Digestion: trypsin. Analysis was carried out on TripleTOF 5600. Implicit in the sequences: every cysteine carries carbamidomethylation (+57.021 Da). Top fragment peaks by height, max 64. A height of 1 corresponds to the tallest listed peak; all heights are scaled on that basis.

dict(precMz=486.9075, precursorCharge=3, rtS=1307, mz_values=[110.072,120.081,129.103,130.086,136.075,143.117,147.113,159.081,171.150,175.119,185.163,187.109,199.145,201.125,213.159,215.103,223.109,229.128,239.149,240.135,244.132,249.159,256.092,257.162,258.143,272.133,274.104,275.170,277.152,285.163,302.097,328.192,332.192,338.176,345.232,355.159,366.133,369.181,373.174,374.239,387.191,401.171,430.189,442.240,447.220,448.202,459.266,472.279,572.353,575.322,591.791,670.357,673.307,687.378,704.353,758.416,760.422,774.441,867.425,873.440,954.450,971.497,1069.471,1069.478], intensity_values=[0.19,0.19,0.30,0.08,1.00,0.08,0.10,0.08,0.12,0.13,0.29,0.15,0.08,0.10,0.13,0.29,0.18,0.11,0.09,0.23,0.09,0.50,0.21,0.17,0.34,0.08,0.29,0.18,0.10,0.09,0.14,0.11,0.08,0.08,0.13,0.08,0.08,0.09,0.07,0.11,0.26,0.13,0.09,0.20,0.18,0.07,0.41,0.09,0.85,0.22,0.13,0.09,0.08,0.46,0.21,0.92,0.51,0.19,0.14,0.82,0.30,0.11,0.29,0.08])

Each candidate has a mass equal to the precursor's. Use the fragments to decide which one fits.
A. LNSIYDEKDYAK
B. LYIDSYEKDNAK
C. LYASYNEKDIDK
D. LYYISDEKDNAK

B, that is, LYIDSYEKDNAK.

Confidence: 99%
Matched peaks:
129.103	y1-H2O
130.086	y1-NH3
136.075	imm(Y)
147.113	y1
201.125	y2-NH3
249.159	a2
277.152	b2
332.192	y3
355.159	int EKD-H2O
373.174	int EKD
430.189	y4-NH3
447.220	y4
575.322	y5
591.791	y10++
673.307	y11++
704.353	y6
867.425	y7
954.450	y8
1069.478	y9